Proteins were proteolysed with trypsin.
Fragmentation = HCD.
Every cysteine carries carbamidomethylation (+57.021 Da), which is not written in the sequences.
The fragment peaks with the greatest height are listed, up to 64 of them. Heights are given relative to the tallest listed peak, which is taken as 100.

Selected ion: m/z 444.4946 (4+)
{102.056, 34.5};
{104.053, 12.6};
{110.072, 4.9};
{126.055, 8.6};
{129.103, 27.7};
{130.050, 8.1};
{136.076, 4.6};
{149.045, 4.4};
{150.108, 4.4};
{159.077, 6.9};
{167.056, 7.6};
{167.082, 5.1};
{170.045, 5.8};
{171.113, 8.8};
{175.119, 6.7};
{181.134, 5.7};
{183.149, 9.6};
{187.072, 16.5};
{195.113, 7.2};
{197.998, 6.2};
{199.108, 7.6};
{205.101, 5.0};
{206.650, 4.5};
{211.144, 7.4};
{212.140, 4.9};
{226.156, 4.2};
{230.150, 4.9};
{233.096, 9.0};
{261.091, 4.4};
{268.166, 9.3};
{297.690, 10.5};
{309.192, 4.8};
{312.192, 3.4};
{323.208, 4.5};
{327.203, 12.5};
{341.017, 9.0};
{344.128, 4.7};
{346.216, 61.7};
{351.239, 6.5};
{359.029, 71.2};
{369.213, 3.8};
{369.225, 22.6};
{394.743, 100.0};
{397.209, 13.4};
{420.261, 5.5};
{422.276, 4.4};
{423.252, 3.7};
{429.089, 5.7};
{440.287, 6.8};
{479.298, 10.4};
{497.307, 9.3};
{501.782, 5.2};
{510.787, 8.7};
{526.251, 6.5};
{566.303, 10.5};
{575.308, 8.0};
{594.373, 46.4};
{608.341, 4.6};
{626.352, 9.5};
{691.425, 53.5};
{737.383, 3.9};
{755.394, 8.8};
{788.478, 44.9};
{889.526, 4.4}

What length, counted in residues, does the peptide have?
Its length is 16 residues.

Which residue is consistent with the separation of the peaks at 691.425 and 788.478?
The spacing comes out at 97.053. That corresponds to proline (P), residue mass 97.053.

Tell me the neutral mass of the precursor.
A neutral mass of 1773.949 Da follows from (m/z − 1.00728) × 4.

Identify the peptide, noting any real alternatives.
KTPLGEEMTPPPKPPR - 0.99

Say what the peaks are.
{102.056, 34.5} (E immonium);
{104.053, 12.6} (M immonium);
{110.072, 4.9} (unknown);
{126.055, 8.6} (unknown);
{129.103, 27.7} (unknown);
{130.050, 8.1} (unknown);
{136.076, 4.6} (unknown);
{149.045, 4.4} (unknown);
{150.108, 4.4} (unknown);
{159.077, 6.9} (internal-GE-28);
{167.056, 7.6} (unknown);
{167.082, 5.1} (unknown);
{170.045, 5.8} (unknown);
{171.113, 8.8} (internal-LG);
{175.119, 6.7} (y1);
{181.134, 5.7} (unknown);
{183.149, 9.6} (internal-PL-28);
{187.072, 16.5} (internal-GE);
{195.113, 7.2} (internal-PP);
{197.998, 6.2} (unknown);
{199.108, 7.6} (internal-TP);
{205.101, 5.0} (internal-MT-28);
{206.650, 4.5} (unknown);
{211.144, 7.4} (internal-PL);
{212.140, 4.9} (b2-18);
{226.156, 4.2} (internal-PK);
{230.150, 4.9} (b2);
{233.096, 9.0} (internal-MT);
{261.091, 4.4} (internal-EM);
{268.166, 9.3} (internal-PLG);
{297.690, 10.5} (y5^2);
{309.192, 4.8} (b3-18);
{312.192, 3.4} (internal-TPL);
{323.208, 4.5} (internal-PPK);
{327.203, 12.5} (b3);
{341.017, 9.0} (unknown);
{344.128, 4.7} (unknown);
{346.216, 61.7} (y6^2);
{351.239, 6.5} (unknown);
{359.029, 71.2} (unknown);
{369.213, 3.8} (internal-TPLG);
{369.225, 22.6} (y3);
{394.743, 100.0} (y7^2);
{397.209, 13.4} (internal-PLGE);
{420.261, 5.5} (internal-PPPK);
{422.276, 4.4} (b4-18);
{423.252, 3.7} (unknown);
{429.089, 5.7} (unknown);
{440.287, 6.8} (b4);
{479.298, 10.4} (b5-18);
{497.307, 9.3} (b5);
{501.782, 5.2} (y9-18^2);
{510.787, 8.7} (y9^2);
{526.251, 6.5} (internal-PLGEE);
{566.303, 10.5} (y10-18^2);
{575.308, 8.0} (y10^2);
{594.373, 46.4} (y5);
{608.341, 4.6} (b6-18);
{626.352, 9.5} (b6);
{691.425, 53.5} (y6);
{737.383, 3.9} (b7-18);
{755.394, 8.8} (b7);
{788.478, 44.9} (y7);
{889.526, 4.4} (y8)